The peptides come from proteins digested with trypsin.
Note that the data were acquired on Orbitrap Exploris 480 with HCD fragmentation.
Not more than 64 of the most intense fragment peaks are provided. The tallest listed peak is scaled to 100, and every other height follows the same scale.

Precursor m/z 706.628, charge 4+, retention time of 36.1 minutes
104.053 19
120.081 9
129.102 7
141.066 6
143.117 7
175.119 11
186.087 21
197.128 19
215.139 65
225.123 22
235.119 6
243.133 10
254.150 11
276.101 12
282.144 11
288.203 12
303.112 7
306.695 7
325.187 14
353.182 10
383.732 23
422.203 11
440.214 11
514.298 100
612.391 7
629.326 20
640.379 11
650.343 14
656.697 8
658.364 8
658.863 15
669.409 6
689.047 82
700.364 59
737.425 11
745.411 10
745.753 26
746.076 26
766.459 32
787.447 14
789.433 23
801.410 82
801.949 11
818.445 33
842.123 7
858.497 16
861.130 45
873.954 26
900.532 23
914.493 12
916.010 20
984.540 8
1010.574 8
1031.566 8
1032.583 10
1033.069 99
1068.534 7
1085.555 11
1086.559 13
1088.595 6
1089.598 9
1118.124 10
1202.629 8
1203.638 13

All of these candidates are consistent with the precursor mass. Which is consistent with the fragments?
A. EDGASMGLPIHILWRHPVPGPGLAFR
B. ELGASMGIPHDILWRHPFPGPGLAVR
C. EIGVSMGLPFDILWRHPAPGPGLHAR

Candidate B. Ion matches (b and y): 5 for A, 23 for B and 5 for C.

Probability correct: 99%
Annotation:
m/z 175.119: y1
m/z 612.391: y6
m/z 306.695: y6(2+)
m/z 669.409: y7
m/z 766.459: y8
m/z 383.732: y8(2+)
m/z 1010.574: y10
m/z 745.411: y13(2+)
m/z 801.949: y14(2+)
m/z 858.497: y15(2+)
m/z 916.010: y16(2+)
m/z 984.540: y17(2+)
m/z 656.697: y17(3+)
m/z 1033.069: y18(2+)
m/z 689.047: y18(3+)
m/z 1089.598: y19(2+)
m/z 1118.124: y20(2+)
m/z 745.753: y20(3+)
m/z 789.433: y21(3+)
m/z 818.445: y22(3+)
m/z 842.123: y23(3+)
m/z 861.130: y24(3+)
m/z 243.133: b2
m/z 225.123: b2-H2O
m/z 282.144: b3-H2O
m/z 353.182: b4-H2O
m/z 440.214: b5-H2O
m/z 215.139: a2
m/z 235.119: int(PH)
m/z 276.101: int(SMG)
m/z 325.187: int(GPGL)
m/z 104.053: imm. M
m/z 120.081: imm. F
Apparently also in the isolation window: ANLNKVFLMGNLTADPELR/3 at m/z 706.05, with b2 186.087, y2 288.203, y4 514.298, y5 629.326, b6 640.379, y6 700.364, b7 787.447, y7 801.410, b8 900.532, y8 914.493, b9 1031.566, y10 1085.555, b10 1088.595